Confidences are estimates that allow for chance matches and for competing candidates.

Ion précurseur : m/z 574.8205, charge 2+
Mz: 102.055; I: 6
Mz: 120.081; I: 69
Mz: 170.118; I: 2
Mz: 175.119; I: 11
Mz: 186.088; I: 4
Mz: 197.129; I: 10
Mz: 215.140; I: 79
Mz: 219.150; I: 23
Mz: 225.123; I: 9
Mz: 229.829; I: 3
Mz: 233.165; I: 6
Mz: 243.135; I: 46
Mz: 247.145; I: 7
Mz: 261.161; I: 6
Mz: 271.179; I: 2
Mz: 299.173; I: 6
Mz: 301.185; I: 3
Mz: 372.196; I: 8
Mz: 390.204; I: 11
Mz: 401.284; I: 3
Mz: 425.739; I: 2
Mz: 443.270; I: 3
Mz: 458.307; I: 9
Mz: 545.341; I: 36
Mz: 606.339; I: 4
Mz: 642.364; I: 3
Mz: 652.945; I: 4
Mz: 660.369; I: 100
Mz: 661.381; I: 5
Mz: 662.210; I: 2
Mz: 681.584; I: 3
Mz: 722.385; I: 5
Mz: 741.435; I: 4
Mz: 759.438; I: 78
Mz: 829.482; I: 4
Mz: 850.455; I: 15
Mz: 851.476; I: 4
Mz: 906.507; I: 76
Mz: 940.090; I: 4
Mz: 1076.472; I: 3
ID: ELFVDSGLLR, probability 0.99
Modified residues: none
Matched intensity: 87%
Protein's organism: Homo sapiens
Neutral mass: 1147.626 Da
Residues whose order the peaks leave open: E1-L2
Explained peaks:
- a1, 102.06
- immonium F, 120.08
- y1, 175.12
- a2, 215.14
- internal-FV-28, 219.15
- b2-18, 225.12
- internal-LF-28, 233.17
- b2, 243.14
- internal-FV, 247.15
- internal-LF, 261.16
- y2-17, 271.18
- b3-18, 372.20
- b3, 390.20
- y3, 401.28
- y4, 458.31
- y5, 545.34
- y6-18, 642.36
- y6, 660.37
- y7, 759.44
- y8, 906.51

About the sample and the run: Taxonomy: Homo sapiens. Digest: trypsin. Fragmented by HCD.